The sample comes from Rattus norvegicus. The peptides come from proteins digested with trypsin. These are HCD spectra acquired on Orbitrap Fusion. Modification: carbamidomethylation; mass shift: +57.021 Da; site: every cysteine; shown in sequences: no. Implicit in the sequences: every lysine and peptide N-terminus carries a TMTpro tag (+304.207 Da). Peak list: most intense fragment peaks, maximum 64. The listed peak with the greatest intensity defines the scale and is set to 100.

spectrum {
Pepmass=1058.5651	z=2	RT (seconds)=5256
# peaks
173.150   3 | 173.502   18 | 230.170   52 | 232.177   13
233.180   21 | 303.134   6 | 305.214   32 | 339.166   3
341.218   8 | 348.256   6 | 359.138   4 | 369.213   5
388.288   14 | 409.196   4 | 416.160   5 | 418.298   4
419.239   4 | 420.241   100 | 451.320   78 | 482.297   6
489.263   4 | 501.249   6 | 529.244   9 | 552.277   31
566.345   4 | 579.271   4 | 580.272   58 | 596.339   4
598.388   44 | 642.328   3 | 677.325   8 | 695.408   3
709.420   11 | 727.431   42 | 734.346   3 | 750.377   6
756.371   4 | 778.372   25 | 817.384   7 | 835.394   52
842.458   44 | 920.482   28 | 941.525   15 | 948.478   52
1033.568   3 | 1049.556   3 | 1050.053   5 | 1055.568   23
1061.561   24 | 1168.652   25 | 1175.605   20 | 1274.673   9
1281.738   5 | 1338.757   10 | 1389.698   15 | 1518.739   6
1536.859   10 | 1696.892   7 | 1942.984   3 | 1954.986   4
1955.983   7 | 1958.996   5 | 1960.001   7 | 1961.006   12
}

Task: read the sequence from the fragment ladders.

Taking the precursor at m/z 1058.5651 with its charge of 2+, we get a neutral mass of 2115.116 Da.

y series read C-terminus first; origin at water plus a proton (19.018):
y1 451.320: +432.302 = K(+304.21)
y2 598.388: +147.068 = F
y3 727.431: +129.043 = E
y4 842.458: +115.027 = D
y5 941.525: +99.067 = V
y6 1055.568: +114.043 = N
y7 1168.652: +113.084 = L/I
y8 1281.738: +113.086 = L/I
y9 1338.757: +57.019 = G
y11 1536.859: +198.102 = tentatively P + T, order unknown
y12 1696.892: +160.033 = C(+57.02)
The last y ion falls 419.23 short of MH+, which corresponds to D with the terminal +304.21

From the N-terminus, the b series, with one proton (1.007) as its origin:
b1 420.241: +419.234 = D with the terminal +304.21
b2 580.272: +160.031 = C(+57.02)
b3 677.325: +97.053 = P
b4 778.372: +101.047 = T
b5 835.394: +57.022 = G
b6 948.478: +113.084 = L/I
b7 1061.561: +113.083 = L/I
b8 1175.605: +114.044 = N
b9 1274.673: +99.068 = V
b10 1389.698: +115.025 = D
b11 1518.739: +129.041 = E
Last b ion to whole peptide (MH+, less water): 579.37 = tentatively F + K(+304.21), order unknown

DCPTGILNVDEFK is the matched peptide, and its calculated mass is 2115.117 Da. These steps cannot tell L from I.

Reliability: firm
Ion assignments:
  420.241 b1
  451.320 y1
  580.272 b2
  835.394 b5
  948.478 b6
  598.388 y2
  842.458 y4
  727.431 y3
  305.214 intact tag
  552.277 a2
  920.482 a6
  778.372 b4
  1168.652 y7
  1061.561 b7
  1055.568 y6
  1175.605 b8
  1389.698 b10
  941.525 y5
  709.420 y3-H2O
  1536.859 y11
  1338.757 y9
  1274.673 b9
  341.218 int(ILN)
  677.325 b3
  1696.892 y12
  817.384 b5-H2O
  1518.739 b11
  750.377 a4
  482.297 int(PTGIL)
  1050.053 precursor-NH3 2+
  369.213 int(PTGI)
  416.160 int(CPTG)
  1281.738 y8
  359.138 int(CPT)
  596.339 int(PTGILN)
  1049.556 precursor-H2O 2+
  1033.568 a7